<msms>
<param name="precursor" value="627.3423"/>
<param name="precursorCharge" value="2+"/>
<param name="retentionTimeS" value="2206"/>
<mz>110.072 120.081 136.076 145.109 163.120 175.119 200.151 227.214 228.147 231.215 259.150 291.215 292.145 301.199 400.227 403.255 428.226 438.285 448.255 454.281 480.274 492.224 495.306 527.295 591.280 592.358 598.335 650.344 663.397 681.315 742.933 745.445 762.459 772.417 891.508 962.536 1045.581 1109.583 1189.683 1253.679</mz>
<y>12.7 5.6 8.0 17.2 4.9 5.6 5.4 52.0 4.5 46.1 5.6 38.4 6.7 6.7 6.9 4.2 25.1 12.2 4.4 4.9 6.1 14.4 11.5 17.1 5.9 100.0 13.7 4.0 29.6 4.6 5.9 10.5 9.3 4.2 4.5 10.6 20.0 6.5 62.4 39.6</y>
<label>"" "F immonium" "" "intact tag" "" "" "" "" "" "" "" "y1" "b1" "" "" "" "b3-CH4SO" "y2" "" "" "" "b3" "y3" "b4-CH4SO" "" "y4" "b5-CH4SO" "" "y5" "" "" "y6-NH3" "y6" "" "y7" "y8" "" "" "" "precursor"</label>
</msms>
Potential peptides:
* (itraq4)-M(ox)AEVAPGFK(itraq4) (99%)
Formula: C51[13C]6H92N12[15N]2O15S
Calculated mass: 1252.6729 Da
Mass error: -2.3 ppm
Backbone bonds with an ion: 8 of 8
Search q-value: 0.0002
Neutral mass: 1252.670 Da

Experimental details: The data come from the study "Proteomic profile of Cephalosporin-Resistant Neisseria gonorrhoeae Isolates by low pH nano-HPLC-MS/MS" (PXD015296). Source organism: Neisseria gonorrhoeae. Sample details: material: cells; medium: GC agar; time: 20 h growth; extract: whole-cell lysate, tryptic peptides; itraq channels: reference strain ATCC 49226 (114) and three cephalosporin-resistant clinical isolates (115, 116, 117). Cleaved with trypsin. Instrument for these spectra: Q Exactive.